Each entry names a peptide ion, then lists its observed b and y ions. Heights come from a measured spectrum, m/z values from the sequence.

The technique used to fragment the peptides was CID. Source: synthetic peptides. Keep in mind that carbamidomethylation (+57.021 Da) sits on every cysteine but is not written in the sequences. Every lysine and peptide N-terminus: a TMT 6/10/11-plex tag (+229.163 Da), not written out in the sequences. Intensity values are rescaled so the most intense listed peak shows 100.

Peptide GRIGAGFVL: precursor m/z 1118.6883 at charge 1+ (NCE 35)
• 443.293 → 24 [b2]
• 556.377 → 7 [b3]
• 613.398 → 7 [b4]
• 676.403 → 2 [y7]
• 684.435 → 10 [b5]
• 741.457 → 12 [b6]
• 832.504 → 11 [y8]
• 888.525 → 36 [b7]
• 987.594 → 100 [b8]

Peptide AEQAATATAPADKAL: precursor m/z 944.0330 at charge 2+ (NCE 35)
• 301.207 → 3 [b1]
• 430.250 → 16 [b2]
• 558.308 → 23 [b3]
• 560.397 → 68 [y3]
• 629.346 → 28 [b4]
• 675.424 → 6 [y4]
• 700.383 → 33 [b5]
• 746.461 → 3 [y5]
• 801.430 → 24 [b6]
• 842.967 → 20 [b13^2]
• 843.514 → 100 [y6]
• 872.468 → 27 [b7]
• 878.486 → 48 [b14^2]
• 914.551 → 29 [y7]
• 973.515 → 27 [b8]
• 1015.599 → 33 [y8]
• 1044.552 → 31 [b9]
• 1086.636 → 24 [y9]
• 1141.605 → 1 [b10]
• 1187.683 → 28 [y10]
• 1212.642 → 3 [b11]
• 1258.720 → 21 [y11]
• 1327.669 → 47 [b12]
• 1329.758 → 22 [y12]
• 1457.816 → 9 [y13]
• 1586.859 → 6 [y14]

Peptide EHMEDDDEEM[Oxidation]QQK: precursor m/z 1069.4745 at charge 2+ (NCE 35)
• 359.213 → 1 [b1]
• 496.272 → 1 [b2]
• 627.312 → 1 [b3]
• 756.355 → 2 [b4]
• 871.382 → 7 [b5]
• 890.372 → 1 [y12^2]
• 986.409 → 6 [b6]
• 1037.513 → 100 [y6]
• 1101.436 → 5 [b7]
• 1152.540 → 3 [y7]
• 1230.478 → 1 [b8]
• 1267.567 → 3 [y8]
• 1359.521 → 2 [b9]

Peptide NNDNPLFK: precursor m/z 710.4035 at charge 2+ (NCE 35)
• 344.213 → 4 [b1]
• 376.276 → 18 [y1]
• 458.256 → 4 [b2]
• 523.344 → 15 [y2]
• 573.283 → 100 [b3]
• 636.428 → 7 [y3]
• 687.326 → 23 [b4]
• 733.481 → 25 [y4]
• 784.379 → 4 [b5]
• 847.524 → 62 [y5]
• 897.463 → 8 [b6]
• 962.551 → 3 [y6]
• 1044.531 → 11 [b7]
• 1076.594 → 7 [y7]

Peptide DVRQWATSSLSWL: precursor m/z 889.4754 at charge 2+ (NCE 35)
• 318.181 → 2 [y2]
• 345.197 → 21 [b1]
• 405.213 → 2 [y3]
• 444.266 → 3 [b2]
• 493.274 → 1 [b6^2]
• 543.798 → 2 [b7^2]
• 587.314 → 5 [b8^2]
• 600.367 → 3 [b3]
• 605.329 → 2 [y5]
• 630.830 → 23 [b9^2]
• 687.372 → 36 [b10^2]
• 692.361 → 1 [y6]
• 717.380 → 4 [y12^2]
• 728.425 → 4 [b4]
• 730.888 → 100 [b11^2]
• 823.928 → 59 [b12^2]
• 914.505 → 5 [b5]
• 985.542 → 11 [b6]
• 1050.526 → 2 [y9]
• 1086.589 → 8 [b7]
• 1173.621 → 4 [b8]
• 1260.653 → 4 [b9]
• 1334.685 → 2 [y11]
• 1373.737 → 12 [b10]
• 1433.754 → 29 [y12]
• 1460.770 → 11 [b11]

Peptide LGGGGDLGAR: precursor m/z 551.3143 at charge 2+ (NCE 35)
• 175.119 → 3 [y1]
• 343.254 → 8 [b1]
• 400.276 → 4 [b2]
• 416.262 → 100 [y4]
• 457.297 → 1 [b3]
• 514.319 → 2 [b4]
• 571.340 → 1 [b5]
• 588.310 → 2 [y6]
• 645.331 → 1 [y7]
• 686.367 → 97 [b6]
• 702.353 → 3 [y8]
• 759.374 → 15 [y9]
• 799.451 → 5 [b7]
• 856.473 → 5 [b8]
• 927.510 → 6 [b9]

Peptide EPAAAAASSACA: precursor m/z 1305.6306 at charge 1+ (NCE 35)
• 408.155 → 1 [y4]
• 456.266 → 6 [b2]
• 495.187 → 2 [y5]
• 527.303 → 16 [b3]
• 566.224 → 1 [y6]
• 598.340 → 37 [b4]
• 669.377 → 81 [b5]
• 740.414 → 92 [b6]
• 779.335 → 5 [y9]
• 811.451 → 100 [b7]
• 898.483 → 48 [b8]
• 947.425 → 72 [y11]
• 985.515 → 35 [b9]
• 1056.552 → 57 [b10]
• 1216.583 → 55 [b11]

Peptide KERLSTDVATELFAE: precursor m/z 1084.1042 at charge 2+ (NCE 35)
• 587.428 → 5 [b1]
• 644.885 → 58 [b7^2]
• 694.419 → 9 [b8^2]
• 716.471 → 6 [b2]
• 729.938 → 11 [b9^2]
• 780.377 → 9 [y7]
• 844.983 → 100 [b11^2]
• 872.572 → 3 [b3]
• 879.446 → 6 [y8]
• 901.525 → 85 [b12^2]
• 975.059 → 87 [b13^2]
• 985.656 → 2 [b4]
• 1010.578 → 41 [b14^2]
• 1173.736 → 1 [b6]
• 1288.763 → 25 [b7]
• 1387.831 → 3 [b8]
• 1451.738 → 5 [y13]
• 1458.868 → 4 [b9]
• 1559.916 → 1 [b10]
• 1580.780 → 2 [y14]
• 1688.958 → 3 [b11]
• 1802.042 → 2 [b12]

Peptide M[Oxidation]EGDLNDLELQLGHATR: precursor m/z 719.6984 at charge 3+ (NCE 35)
• 242.635 → 5 [y4^2]
• 276.167 → 8 [y2]
• 327.688 → 5 [y6^2]
• 347.204 → 13 [y3]
• 377.206 → 13 [b1]
• 391.717 → 3 [y7^2]
• 448.259 → 21 [y8^2]
• 484.263 → 28 [y4]
• 506.248 → 15 [b2]
• 512.780 → 10 [y9^2]
• 541.284 → 100 [y5]
• 563.270 → 8 [b3]
• 569.322 → 21 [y10^2]
• 626.836 → 21 [y11^2]
• 654.368 → 74 [y6]
• 678.297 → 69 [b4]
• 683.857 → 26 [y12^2]
• 740.399 → 15 [y13^2]
• 782.427 → 62 [y7]
• 791.381 → 31 [b5]
• 797.913 → 5 [y14^2]
• 826.424 → 10 [y15^2]
• 890.945 → 5 [y16^2]
• 895.511 → 51 [y8]
• 905.424 → 26 [b6]
• 941.464 → 23 [b15^2]
• 991.988 → 21 [b16^2]
• 1020.451 → 59 [b7]
• 1024.553 → 33 [y9]
• 1133.535 → 15 [b8]
• 1137.637 → 8 [y10]
• 1262.577 → 21 [b9]
• 1375.661 → 5 [b10]

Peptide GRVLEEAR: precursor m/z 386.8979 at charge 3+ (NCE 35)
• 175.119 → 12 [y1]
• 222.150 → 15 [b2^2]
• 246.156 → 72 [y2]
• 271.684 → 5 [b3^2]
• 287.192 → 2 [b1]
• 309.166 → 5 [y5^2]
• 328.226 → 6 [b4^2]
• 358.701 → 6 [y6^2]
• 375.199 → 25 [y3]
• 392.748 → 19 [b5^2]
• 436.751 → 2 [y7^2]
• 443.293 → 51 [b2]
• 457.269 → 100 [b6^2]
• 492.787 → 21 [b7^2]
• 504.241 → 17 [y4]
• 617.325 → 6 [y5]
• 716.394 → 3 [y6]

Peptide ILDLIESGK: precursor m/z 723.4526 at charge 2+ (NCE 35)
• 343.254 → 21 [b1]
• 376.276 → 12 [y1]
• 433.297 → 13 [y2]
• 456.338 → 15 [b2]
• 520.329 → 35 [y3]
• 571.365 → 100 [b3]
• 649.372 → 36 [y4]
• 684.449 → 24 [b4]
• 762.456 → 22 [y5]
• 797.533 → 23 [b5]
• 875.540 → 73 [y6]
• 926.576 → 23 [b6]
• 990.567 → 21 [y7]
• 1013.608 → 7 [b7]
• 1070.630 → 3 [b8]
• 1103.651 → 28 [y8]

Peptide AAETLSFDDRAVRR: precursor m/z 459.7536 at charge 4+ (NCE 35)
• 175.119 → 4 [y1]
• 219.814 → 12 [y5^3]
• 258.156 → 5 [y6^3]
• 296.498 → 1 [y7^3]
• 301.207 → 4 [b1]
• 329.217 → 7 [y5^2]
• 331.220 → 1 [y2]
• 345.521 → 7 [y8^3]
• 372.244 → 7 [b2]
• 374.532 → 31 [y9^3]
• 386.730 → 13 [y6^2]
• 412.227 → 21 [y10^3]
• 430.288 → 28 [y3]
• 444.244 → 13 [y7^2]
• 445.909 → 27 [y11^3]
• 501.326 → 22 [y4]
• 512.602 → 5 [y13^3]
• 517.778 → 24 [y8^2]
• 554.632 → 7 [b13^3]
• 561.294 → 100 [y9^2]
• 602.335 → 44 [b4]
• 617.836 → 16 [y10^2]
• 668.341 → 5 [b10^2]
• 715.419 → 7 [b5]
• 802.451 → 1 [b6]
• 1179.573 → 2 [b9]

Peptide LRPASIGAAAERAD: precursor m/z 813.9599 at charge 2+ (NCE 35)
• 343.254 → 6 [b1]
• 361.183 → 11 [y3]
• 437.225 → 2 [y9^2]
• 462.795 → 2 [b7^2]
• 490.226 → 3 [y4]
• 498.314 → 5 [b8^2]
• 499.355 → 15 [b2]
• 516.259 → 2 [y11^2]
• 533.832 → 5 [b9^2]
• 561.263 → 2 [y5]
• 564.786 → 2 [y12^2]
• 569.351 → 9 [b10^2]
• 596.408 → 1 [b3]
• 632.300 → 4 [y6]
• 633.872 → 11 [b11^2]
• 642.836 → 6 [y13^2]
• 667.445 → 6 [b4]
• 703.337 → 38 [y7]
• 711.923 → 100 [b12^2]
• 747.441 → 79 [b13^2]
• 754.477 → 6 [b5]
• 760.358 → 7 [y8]
• 867.561 → 2 [b6]
• 873.442 → 3 [y9]
• 924.583 → 4 [b7]
• 960.474 → 3 [y10]
• 995.620 → 4 [b8]
• 1031.512 → 1 [y11]
• 1066.657 → 5 [b9]
• 1128.564 → 32 [y12]
• 1137.694 → 5 [b10]
• 1266.737 → 17 [b11]
• 1284.666 → 4 [y13]

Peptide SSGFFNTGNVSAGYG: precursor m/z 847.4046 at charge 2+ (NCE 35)
• 296.124 → 4 [y3]
• 367.161 → 7 [y4]
• 454.193 → 33 [y5]
• 553.262 → 11 [y6]
• 608.324 → 15 [b4]
• 667.305 → 4 [y7]
• 724.326 → 15 [y8]
• 755.393 → 26 [b5]
• 825.374 → 74 [y9]
• 869.435 → 26 [b6]
• 939.417 → 11 [y10]
• 970.483 → 15 [b7]
• 1027.505 → 7 [b8]
• 1086.485 → 11 [y11]
• 1141.548 → 19 [b9]
• 1240.616 → 100 [b10]
• 1290.575 → 19 [y13]
• 1327.648 → 22 [b11]
• 1398.685 → 22 [b12]
• 1455.707 → 15 [b13]